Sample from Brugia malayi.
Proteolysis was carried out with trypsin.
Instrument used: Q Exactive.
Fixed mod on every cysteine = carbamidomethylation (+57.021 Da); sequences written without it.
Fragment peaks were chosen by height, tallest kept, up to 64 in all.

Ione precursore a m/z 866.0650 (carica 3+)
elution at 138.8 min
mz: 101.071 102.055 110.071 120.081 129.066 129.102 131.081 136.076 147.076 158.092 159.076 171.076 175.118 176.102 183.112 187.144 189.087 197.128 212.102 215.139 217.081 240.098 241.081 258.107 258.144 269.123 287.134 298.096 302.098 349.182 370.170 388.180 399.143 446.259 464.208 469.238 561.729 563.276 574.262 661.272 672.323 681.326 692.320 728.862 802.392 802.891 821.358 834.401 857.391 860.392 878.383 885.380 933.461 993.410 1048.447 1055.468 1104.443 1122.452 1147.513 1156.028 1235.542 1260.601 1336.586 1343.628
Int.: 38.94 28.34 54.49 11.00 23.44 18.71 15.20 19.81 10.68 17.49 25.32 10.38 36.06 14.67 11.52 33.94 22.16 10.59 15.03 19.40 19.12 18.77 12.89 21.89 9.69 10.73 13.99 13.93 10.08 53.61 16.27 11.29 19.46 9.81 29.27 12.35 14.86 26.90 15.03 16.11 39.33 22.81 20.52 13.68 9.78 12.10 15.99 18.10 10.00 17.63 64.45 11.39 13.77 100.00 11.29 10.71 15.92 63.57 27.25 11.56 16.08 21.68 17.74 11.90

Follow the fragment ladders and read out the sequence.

The precursor at m/z 866.0650, charge 3+, has a neutral mass of 2595.173 Da.

With water plus a proton (19.018) as the starting point, the y ladder from the C-terminus reads:
y1 175.118: +156.100 = R
y3 349.182: +174.064 = maybe S + S
y4 464.208: +115.026 = D
y5 563.276: +99.068 = V
y6 692.320: +129.044 = E
y7 821.358: +129.038 = E
y8 878.383: +57.025 = G
y9 993.410: +115.027 = maybe D
y10 1122.452: +129.042 = E
y11 1235.542: +113.090 = L/I
y12 1336.586: +101.044 = T
The gap from the last y ion to the whole peptide (MH+) is 1259.59, which corresponds to residues left unassigned

b fragments, read from the N-terminus, starting with one proton (1.007):
b2 159.076: +158.069 = a gap, perhaps A + S, or G + T
b3 287.134: +128.058 = Q
b4 388.180: +101.046 = T
b? 885.380: +497.200 = residues left unassigned
b? 1048.447: +163.067 = Y
b? 1147.513: +99.066 = V
b? 1260.601: +113.088 = L/I

Result: [158.069 Da]QT[497.200 Da]YVLTLE[115.027 Da]GEEVD[174.064 Da]R, incomplete where a mass is shown. L = Leu or Ile.

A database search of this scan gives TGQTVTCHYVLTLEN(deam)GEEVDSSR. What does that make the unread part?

158.069 = TG (calculated 158.069)
497.200 = VTC(cam)H (calculated 497.206)
115.027 = N(deam) (calculated 115.027)
174.064 = SS (calculated 174.064)
Calculated mass 2595.176 Da; observed 2595.173 Da.

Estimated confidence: 99%
Identified fragments:
| m/z | ion |
|---|---|
| 101.071 | imm. Q |
| 102.055 | imm. E |
| 110.071 | imm. H |
| 131.081 | a2+ |
| 136.076 | imm. Y |
| 158.092 | y1-NH3+ |
| 159.076 | b2+ |
| 175.118 | y1+ |
| 187.144 | internal-LT-CO |
| 197.128 | internal-LT-H2O |
| 215.139 | internal-LT |
| 269.123 | b3-H2O+ |
| 287.134 | b3+ |
| 298.096 | internal-CH |
| 302.098 | internal-EN(deam)G |
| 349.182 | y3+ |
| 370.170 | b4-H2O+ |
| 388.180 | b4+ |
| 399.143 | internal-TCH |
| 464.208 | y4+ |
| 469.238 | b5-H2O+ |
| 561.729 | y10++ |
| 563.276 | y5+ |
| 574.262 | b10++ |
| 672.323 | b12-H2O++ |
| 681.326 | b12++ |
| 692.320 | y6+ |
| 728.862 | b13-H2O++ |
| 802.392 | b14++ |
| 802.891 | b14++ isotope |
| 821.358 | y7+ |
| 857.391 | a8+ |
| 860.392 | precursor-NH3+++ |
| 878.383 | y8+ |
| 885.380 | b8+ |
| 993.410 | y9+ |
| 1048.447 | b9+ |
| 1055.468 | y18++ |
| 1104.443 | y10-H2O+ |
| 1122.452 | y10+ |
| 1147.513 | b10+ |
| 1235.542 | y11+ |
| 1260.601 | b11+ |
| 1336.586 | y12+ |
| 1343.628 | b12-H2O+ |